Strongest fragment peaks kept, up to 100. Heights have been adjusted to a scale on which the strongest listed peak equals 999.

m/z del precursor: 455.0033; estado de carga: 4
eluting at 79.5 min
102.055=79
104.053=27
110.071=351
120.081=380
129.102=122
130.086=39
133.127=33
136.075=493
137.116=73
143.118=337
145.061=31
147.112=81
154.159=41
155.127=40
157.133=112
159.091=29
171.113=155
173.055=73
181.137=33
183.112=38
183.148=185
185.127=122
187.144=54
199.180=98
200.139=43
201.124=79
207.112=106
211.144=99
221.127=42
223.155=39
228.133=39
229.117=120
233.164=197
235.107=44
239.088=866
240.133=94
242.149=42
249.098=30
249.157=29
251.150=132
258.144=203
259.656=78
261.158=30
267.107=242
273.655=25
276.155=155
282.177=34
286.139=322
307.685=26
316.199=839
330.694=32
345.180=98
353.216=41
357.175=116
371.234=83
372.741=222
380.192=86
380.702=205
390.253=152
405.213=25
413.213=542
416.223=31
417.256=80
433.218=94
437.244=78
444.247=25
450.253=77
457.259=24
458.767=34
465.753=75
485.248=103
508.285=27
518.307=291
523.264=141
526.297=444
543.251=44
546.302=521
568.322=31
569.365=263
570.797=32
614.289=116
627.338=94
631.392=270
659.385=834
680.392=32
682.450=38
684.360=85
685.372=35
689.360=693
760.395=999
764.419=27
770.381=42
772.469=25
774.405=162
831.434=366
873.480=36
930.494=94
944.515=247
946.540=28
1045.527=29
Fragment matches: [(760.395, "y6"), (659.385, "b5"), (689.360, "y5"), (413.213, "y3"), (546.302, "b4"), (136.075, "immonium Y"), (526.297, "y4"), (120.081, "immonium F"), (110.071, "immonium H"), (143.118, "internal GL-CO"), (286.139, "internal LDG"), (518.307, "a4"), (631.392, "a5"), (944.515, "b8"), (267.107, "internal HE"), (380.702, "y6(2+)"), (258.144, "y2-H2O"), (233.164, "a2"), (276.155, "y2"), (171.113, "internal GL"), (523.264, "y9(2+)"), (251.150, "internal IH"), (185.127, "internal LA"), (129.102, "y1-H2O"), (229.117, "internal LD"), (357.175, "internal DGLA"), (157.133, "internal LA-CO"), (207.112, "y3(2+)"), (485.248, "internal AYIH"), (345.180, "y5(2+)"), (433.218, "internal FRE"), (930.494, "y8"), (380.192, "internal IHE"), (147.112, "y1"), (417.256, "b3"), (201.124, "internal LD-CO"), (102.055, "immonium E"), (437.244, "y7(2+)"), (465.753, "y8(2+)"), (173.055, "internal DG"), (235.107, "internal AY"), (543.251, "internal YIHE"), (242.149, "internal GLA"), (130.086, "y1-NH3"), (223.155, "internal IH-CO"), (873.480, "y7"), (145.061, "internal DG-CO"), (261.158, "b2"), (249.098, "internal HE-H2O"), (1045.527, "y9"), (508.285, "y4-H2O"), (772.469, "b6"), (444.247, "b7(2+)"), (273.655, "b4(2+)"), (405.213, "internal GLAY")]
Suggested sequence: LFREILDGLAYIHEK
Confidence: 99%
Also possible: -
Modifications: none
Calculated mass: 1815.9883 Da
Bond coverage: 13 of 14
From protein: eIF-2-alpha kinase GCN2 (EIF2AK4, Q9P2K8)
Species: Homo sapiens
Residues whose order the peaks leave open: L1-F2

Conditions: Taxonomy: Homo sapiens. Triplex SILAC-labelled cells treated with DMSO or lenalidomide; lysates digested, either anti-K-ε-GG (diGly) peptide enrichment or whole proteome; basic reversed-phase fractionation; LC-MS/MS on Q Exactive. Sample details: extract: whole proteome; method: triplex SILAC (light/medium/heavy), basic reversed-phase fractionation, Q Exactive; silac mix: light lenalidomide 1 uM, medium lenalidomide 10 uM, heavy DMSO; fraction: 11. Protease: trypsin. Tandem mass spectra were obtained by HCD.